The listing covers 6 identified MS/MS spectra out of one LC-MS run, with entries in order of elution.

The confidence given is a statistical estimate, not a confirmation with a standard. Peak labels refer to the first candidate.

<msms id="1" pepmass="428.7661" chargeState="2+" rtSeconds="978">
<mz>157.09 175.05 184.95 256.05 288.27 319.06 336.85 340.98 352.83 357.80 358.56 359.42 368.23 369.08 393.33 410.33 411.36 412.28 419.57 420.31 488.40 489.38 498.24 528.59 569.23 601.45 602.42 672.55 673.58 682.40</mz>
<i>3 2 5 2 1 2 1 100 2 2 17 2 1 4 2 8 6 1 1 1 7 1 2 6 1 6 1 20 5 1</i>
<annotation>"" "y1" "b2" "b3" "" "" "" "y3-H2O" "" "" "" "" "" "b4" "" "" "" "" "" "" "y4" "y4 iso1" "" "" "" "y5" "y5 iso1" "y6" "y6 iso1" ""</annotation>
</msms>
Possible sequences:
1. ALALEAIR | 0.98
Backbone bonds with an ion: 4 of 7 | Precursor neutral mass: 855.518 Da | Residues whose order the peaks leave open: A1-L2, E5-I7

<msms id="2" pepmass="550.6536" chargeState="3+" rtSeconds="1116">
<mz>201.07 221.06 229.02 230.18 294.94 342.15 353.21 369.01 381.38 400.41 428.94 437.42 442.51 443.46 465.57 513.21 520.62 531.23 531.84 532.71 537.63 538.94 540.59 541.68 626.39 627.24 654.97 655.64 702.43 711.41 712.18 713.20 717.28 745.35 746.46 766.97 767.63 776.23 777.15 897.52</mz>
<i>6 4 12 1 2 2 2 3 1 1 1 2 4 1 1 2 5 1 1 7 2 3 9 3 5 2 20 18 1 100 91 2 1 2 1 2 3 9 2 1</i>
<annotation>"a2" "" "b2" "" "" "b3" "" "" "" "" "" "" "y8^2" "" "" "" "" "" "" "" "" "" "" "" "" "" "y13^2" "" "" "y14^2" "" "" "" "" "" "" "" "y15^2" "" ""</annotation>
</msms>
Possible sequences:
1. VELGPDGVKEILPVGK | 0.99
Backbone bonds with an ion: 4 of 15 | Precursor neutral mass: 1648.939 Da | Residues whose order the peaks leave open: G4-V8, K9-K16

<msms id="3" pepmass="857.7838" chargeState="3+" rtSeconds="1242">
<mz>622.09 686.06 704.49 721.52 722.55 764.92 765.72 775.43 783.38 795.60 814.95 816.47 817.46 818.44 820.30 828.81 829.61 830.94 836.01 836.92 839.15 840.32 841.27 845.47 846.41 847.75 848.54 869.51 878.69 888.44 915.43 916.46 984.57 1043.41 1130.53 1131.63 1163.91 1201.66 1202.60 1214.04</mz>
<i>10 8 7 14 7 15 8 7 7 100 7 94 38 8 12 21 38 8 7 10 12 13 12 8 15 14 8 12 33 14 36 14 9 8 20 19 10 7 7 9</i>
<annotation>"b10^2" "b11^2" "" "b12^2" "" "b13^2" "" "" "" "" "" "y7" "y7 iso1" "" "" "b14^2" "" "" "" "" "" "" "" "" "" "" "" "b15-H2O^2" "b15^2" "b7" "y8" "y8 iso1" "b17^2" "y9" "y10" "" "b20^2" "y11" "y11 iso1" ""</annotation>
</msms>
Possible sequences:
1. [+42.0106]-M[+15.9949]DKDKLVQLLQASQVPDTEQVK | 0.85
Backbone bonds with an ion: 9 of 21 | Precursor neutral mass: 2570.330 Da | Residues whose order the peaks leave open: M1-V7, Q8-L10, P16-D17, T18-Q20, V21-K22

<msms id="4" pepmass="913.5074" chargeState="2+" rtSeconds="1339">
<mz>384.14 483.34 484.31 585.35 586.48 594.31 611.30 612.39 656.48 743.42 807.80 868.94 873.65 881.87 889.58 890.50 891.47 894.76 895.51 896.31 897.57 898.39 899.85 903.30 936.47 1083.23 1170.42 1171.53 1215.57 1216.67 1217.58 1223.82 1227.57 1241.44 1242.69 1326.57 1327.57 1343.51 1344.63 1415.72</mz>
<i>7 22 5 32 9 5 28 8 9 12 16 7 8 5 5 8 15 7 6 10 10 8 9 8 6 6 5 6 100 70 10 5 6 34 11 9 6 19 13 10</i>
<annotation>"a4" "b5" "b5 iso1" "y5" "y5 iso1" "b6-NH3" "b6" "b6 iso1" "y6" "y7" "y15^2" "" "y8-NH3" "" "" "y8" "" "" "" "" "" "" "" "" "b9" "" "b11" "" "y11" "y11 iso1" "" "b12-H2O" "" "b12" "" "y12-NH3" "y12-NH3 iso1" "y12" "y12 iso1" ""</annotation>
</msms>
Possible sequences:
1. LVQAAQPLDFSAPLEVK | 0.90
Backbone bonds with an ion: 7 of 16 | Precursor neutral mass: 1825.000 Da | Residues whose order the peaks leave open: L1-V2, Q3-A5, P7-D9, P13-K17

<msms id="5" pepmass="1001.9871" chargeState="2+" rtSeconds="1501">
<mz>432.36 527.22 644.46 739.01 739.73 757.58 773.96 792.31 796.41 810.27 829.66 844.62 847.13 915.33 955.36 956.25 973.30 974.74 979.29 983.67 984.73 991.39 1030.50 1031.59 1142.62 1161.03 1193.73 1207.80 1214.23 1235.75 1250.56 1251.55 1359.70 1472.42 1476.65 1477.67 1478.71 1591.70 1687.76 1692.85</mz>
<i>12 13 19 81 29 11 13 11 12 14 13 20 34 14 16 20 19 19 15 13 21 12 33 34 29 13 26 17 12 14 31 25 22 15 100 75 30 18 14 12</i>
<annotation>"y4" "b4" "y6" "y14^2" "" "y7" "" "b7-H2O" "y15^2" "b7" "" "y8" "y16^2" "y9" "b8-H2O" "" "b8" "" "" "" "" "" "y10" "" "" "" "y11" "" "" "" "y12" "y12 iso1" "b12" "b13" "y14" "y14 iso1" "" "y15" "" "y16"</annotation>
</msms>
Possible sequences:
1. YFTDPEGYDASILVDGIK | 0.99
Backbone bonds with an ion: 12 of 17 | Precursor neutral mass: 2001.960 Da | Residues whose order the peaks leave open: Y1-F2, P5-E6, D15-K18

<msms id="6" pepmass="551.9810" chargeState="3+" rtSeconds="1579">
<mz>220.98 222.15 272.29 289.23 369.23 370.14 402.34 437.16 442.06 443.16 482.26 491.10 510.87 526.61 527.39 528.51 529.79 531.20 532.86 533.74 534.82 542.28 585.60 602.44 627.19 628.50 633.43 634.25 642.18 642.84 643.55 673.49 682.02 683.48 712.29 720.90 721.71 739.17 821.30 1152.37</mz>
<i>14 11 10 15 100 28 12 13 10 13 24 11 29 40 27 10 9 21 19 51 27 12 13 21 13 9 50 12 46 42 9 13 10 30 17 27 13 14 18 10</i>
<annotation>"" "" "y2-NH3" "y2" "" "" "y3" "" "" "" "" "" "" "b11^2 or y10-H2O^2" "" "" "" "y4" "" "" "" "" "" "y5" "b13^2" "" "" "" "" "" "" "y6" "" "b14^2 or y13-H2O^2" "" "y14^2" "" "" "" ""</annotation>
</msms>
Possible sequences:
1. NVGSLNIVAIAAELNR | 0.90
Backbone bonds with an ion: 6 of 15 | Precursor neutral mass: 1652.921 Da | Residues whose order the peaks leave open: N1-V2, G3-I10, N15-R16

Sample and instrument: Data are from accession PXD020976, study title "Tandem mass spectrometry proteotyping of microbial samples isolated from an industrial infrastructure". Cell pellets lysed in LDS buffer with bead-beating, short SDS-PAGE migration, in-gel trypsin digestion, nanoLC C18 gradient, LTQ-Orbitrap XL MS/MS. The protease used was trypsin. Expect fragment mass errors of up to 0.5 m/z.